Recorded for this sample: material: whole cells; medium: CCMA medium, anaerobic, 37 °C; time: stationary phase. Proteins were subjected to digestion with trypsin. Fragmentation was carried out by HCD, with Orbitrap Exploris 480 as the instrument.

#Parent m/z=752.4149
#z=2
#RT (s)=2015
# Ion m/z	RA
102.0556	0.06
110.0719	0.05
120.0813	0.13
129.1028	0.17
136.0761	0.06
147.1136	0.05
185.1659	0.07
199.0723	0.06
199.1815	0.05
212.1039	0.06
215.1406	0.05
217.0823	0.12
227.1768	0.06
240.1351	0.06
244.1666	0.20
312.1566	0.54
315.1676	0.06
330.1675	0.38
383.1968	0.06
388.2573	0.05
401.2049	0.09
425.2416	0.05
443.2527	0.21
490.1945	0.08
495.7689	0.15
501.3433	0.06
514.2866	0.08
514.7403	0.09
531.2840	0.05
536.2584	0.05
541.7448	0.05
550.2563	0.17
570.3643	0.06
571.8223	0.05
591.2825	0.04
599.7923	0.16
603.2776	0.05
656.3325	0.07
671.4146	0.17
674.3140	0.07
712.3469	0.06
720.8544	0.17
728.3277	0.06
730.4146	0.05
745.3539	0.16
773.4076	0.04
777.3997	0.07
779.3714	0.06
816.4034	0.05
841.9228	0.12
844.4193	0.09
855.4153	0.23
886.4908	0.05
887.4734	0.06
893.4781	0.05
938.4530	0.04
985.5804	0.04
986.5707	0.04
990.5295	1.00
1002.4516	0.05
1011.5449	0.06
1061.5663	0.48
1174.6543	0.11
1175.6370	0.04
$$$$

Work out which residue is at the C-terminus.
Lysine [K].

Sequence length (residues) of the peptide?
14 amino acid residues.

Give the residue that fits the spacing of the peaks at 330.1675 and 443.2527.
Peak-to-peak difference 113.0852; matches leucine or isoleucine (L/I), residue mass 113.0841.

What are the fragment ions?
[(147.11, "y1 +K"), (388.26, "y4 +AAV"), (501.34, "y5 +L"), (730.41, "y7 +ND"), (893.48, "y8 +Y"), (990.53, "y9 +P"), (495.77, "y9 2+"), (1061.57, "y10 +A"), (531.28, "y10 2+"), (1174.65, "y11 +L"), (217.08, "b2 +DT"), (330.17, "b3 +L"), (443.25, "b4 +L"), (514.29, "b5 +A"), (129.10, "y1-H2O"), (199.07, "b2-H2O"), (312.16, "b3-H2O"), (425.24, "b4-H2O"), (199.18, "internal LL-CO"), (215.14, "internal TL"), (227.18, "internal LL"), (490.19, "internal PYND"), (603.28, "internal PYNDL"), (674.31, "internal PYNDLA"), (136.08, "immonium Y")]

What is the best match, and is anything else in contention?
DTLLAPYNDLAAVK, 0.99

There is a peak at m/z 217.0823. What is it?
m/z 217.0823 is assigned as b2, that is, the first 2 residues (DT), charge 1+.

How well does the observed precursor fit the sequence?
The calculated m/z comes out at 752.4063, for an error of +11.4 ppm.

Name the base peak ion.
m/z 990.5295: y9, the last 9 residues (PYNDLAAVK), charge 1+.

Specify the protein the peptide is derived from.
Glutamate-1-semialdehyde 2,1-aminomutase (hemL, Q725I1, Nitratidesulfovibrio vulgaris), residues 176 to 189.